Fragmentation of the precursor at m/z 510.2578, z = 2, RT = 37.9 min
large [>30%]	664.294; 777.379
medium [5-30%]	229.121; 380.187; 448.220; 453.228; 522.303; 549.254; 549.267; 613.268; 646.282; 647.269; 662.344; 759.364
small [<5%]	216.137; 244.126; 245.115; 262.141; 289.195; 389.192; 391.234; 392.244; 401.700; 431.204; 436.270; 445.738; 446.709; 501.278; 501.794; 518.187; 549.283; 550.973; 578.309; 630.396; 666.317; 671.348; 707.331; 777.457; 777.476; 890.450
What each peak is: int ID = 229.12 | y(2)-H2O = 244.13 | y(2)-NH3 = 245.12 | y(2) = 262.14 | y(6)-H2O²⁺ = 380.19 | y(6)²⁺ = 389.19 | y(7)²⁺ = 445.74 | y(3) = 448.22 | b(4)-H2O = 453.23 | int DTWD = 518.19 | y(4) = 549.27 | y(5)-H2O = 646.28 | y(5)-NH3 = 647.27 | y(5) = 664.29 | y(6)-H2O = 759.36 | y(6) = 777.38
Best hit: ELIDTWDK (very strong)
Formula: C46H70N10O16; Precursor mass error: +3.8 ppm; Matched intensity: 72%; Bonds covered: 6 of 7; Protein match: BAR domain-containing protein (NEF87_003839, A0ABY6HYC5); Location: 326-333; Observed mass: 1018.501 Da; Residues whose order the peaks leave open: D7-K8

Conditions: Species: Candidatus Lokiarchaeum ossiferum. Conditions of this sample: material: formaldehyde-crosslinked cell lysate; treatment: anti-Lokiactin antibody pull-down; extract: immunoprecipitation, on-bead digest. Enzyme used for proteolysis: trypsin. Acquisition was done on timsTOF HT.